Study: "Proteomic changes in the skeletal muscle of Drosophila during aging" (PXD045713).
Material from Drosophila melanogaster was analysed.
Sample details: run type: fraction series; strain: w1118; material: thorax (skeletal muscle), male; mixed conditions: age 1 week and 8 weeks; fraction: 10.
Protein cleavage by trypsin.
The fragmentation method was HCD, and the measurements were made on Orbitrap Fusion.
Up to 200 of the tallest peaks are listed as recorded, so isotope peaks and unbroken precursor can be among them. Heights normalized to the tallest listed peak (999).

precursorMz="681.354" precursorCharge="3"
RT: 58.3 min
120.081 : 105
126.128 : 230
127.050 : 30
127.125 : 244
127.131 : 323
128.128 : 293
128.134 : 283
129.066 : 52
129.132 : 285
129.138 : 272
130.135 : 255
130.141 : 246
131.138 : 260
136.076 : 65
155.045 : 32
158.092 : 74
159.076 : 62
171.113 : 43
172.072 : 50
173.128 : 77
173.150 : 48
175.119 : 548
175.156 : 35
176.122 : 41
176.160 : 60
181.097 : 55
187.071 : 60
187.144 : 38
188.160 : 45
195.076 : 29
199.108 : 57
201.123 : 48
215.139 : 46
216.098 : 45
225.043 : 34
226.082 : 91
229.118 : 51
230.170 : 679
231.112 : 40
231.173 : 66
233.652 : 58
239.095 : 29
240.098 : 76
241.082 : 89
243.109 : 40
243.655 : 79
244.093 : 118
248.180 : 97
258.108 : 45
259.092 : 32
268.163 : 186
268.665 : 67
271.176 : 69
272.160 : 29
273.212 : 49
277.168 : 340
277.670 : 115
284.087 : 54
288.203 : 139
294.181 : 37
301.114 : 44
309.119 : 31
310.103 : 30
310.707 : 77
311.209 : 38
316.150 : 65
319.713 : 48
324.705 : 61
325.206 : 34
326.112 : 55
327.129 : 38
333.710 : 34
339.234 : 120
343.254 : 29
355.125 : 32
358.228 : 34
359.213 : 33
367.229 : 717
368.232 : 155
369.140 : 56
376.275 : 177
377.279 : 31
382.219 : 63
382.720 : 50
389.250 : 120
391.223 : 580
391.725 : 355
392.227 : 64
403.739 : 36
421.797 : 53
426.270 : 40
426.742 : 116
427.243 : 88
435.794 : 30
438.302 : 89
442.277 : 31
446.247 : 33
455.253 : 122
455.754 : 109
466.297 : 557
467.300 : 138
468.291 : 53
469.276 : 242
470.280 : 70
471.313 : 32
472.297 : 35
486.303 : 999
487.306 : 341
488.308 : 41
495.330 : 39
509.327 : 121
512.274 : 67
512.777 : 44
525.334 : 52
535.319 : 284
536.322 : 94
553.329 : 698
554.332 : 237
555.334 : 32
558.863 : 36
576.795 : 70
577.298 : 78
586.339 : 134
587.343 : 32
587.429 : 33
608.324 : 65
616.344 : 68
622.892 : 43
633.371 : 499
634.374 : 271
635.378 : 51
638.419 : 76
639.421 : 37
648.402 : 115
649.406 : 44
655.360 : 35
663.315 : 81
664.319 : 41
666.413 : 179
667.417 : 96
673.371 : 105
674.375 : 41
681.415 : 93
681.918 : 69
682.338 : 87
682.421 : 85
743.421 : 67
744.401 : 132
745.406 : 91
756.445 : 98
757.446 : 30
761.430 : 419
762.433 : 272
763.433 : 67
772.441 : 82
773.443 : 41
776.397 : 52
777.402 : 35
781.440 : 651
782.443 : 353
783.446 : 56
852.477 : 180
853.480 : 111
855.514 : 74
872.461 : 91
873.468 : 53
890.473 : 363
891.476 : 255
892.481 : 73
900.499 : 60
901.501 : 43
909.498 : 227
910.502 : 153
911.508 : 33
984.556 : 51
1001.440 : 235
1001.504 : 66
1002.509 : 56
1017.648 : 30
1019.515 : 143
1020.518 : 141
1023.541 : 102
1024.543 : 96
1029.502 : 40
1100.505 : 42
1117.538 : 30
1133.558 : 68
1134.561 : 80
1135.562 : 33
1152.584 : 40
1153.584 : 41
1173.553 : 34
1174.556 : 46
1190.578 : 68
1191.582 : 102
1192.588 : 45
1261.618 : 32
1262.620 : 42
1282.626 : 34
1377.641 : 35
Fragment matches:
120.081  immonium F
126.128  tag reporter
127.125  tag reporter
127.131  tag reporter
128.128  tag reporter
128.134  tag reporter
129.066  internal-AG
129.132  tag reporter
129.138  tag reporter
130.135  tag reporter
130.141  tag reporter
131.138  tag reporter
158.092  y1-NH3
159.076  internal-DA-CO
171.113  internal-PT-CO
172.072  internal-GN
173.128  internal-SI-CO
175.119  y1
176.122  y1 M+1
181.097  internal-PT-H2O
187.071  internal-DA
187.144  internal-TL-CO
199.108  internal-PT
201.123  internal-SI
215.139  internal-TL
216.098  internal-NE-CO
226.082  internal-NE-H2O
229.118  internal-ID
230.170  intact tag
231.173  intact tag M+1
233.652  b2²⁺
240.098  internal-EQ-H2O
241.082  internal-EE-H2O
243.109  internal-AGN
243.655  y4²⁺
244.093  internal-NE
258.108  internal-EQ
259.092  internal-EE
268.163  b3-H2O²⁺
268.665  b3-H2O²⁺ M+1
271.176  y2-NH3
277.168  b3²⁺
277.670  b3²⁺ M+1
288.203  y2
301.114  internal-GNE
316.150  internal-SID
324.705  b4-H2O²⁺
325.206  b4-H2O²⁺ M+1
333.710  b4²⁺
339.234  a1
367.229  b1
368.232  b1 M+1
382.219  b5-H2O²⁺
382.720  b5-H2O²⁺ M+1
389.250  y3
391.223  b5²⁺
391.725  b5²⁺ M+1
392.227  b5²⁺ M+2
426.742  b6²⁺
427.243  b6²⁺ M+1
438.302  a2
446.247  b7-H2O²⁺
455.253  b7²⁺
455.754  b7²⁺ M+1
466.297  b2
467.300  b2 M+1
468.291  y4-H2O
469.276  y4-NH3
470.280  y4-NH3 M+1
486.303  y4
487.306  y4 M+1
488.308  y4 M+2
512.274  b8²⁺
512.777  b8²⁺ M+1
525.334  a3
535.319  b3-H2O
536.322  b3-H2O M+1
553.329  b3
554.332  b3 M+1
555.334  b3 M+2
576.795  b9²⁺
577.298  b9²⁺ M+1
616.344  y5-NH3
633.371  y5
634.374  y5 M+1
635.378  y5 M+2
638.419  a4
639.421  a4 M+1
648.402  b4-H2O
649.406  b4-H2O M+1
666.413  b4
667.417  b4 M+1
743.421  y6-H2O
744.401  y6-NH3
745.406  y6-NH3 M+1
761.430  y6
762.433  y6 M+1
763.433  y6 M+2
781.440  b5
782.443  b5 M+1
783.446  b5 M+2
852.477  b6
853.480  b6 M+1
872.461  y7-H2O
873.468  y7-H2O M+1
890.473  y7
891.476  y7 M+1
892.481  y7 M+2
909.498  b7
910.502  b7 M+1
911.508  b7 M+2
1001.504  y8-H2O
1002.509  y8-H2O M+1
1019.515  y8
1020.518  y8 M+1
1023.541  b8
1024.543  b8 M+1
1133.558  y9
1134.561  y9 M+1
1135.562  y9 M+2
1152.584  b9
1153.584  b9 M+1
1173.553  y10-NH3
1174.556  y10-NH3 M+1
1190.578  y10
1261.618  y11
1262.620  y11 M+1
Possible identities: {"[+229.1629]-HVSIDAGNEEQFPTLR": "99%"}
Calculated monoisotopic mass: 2041.0432 Da
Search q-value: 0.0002
Precursor neutral mass: 2041.040 Da
Stretches of unproven order: none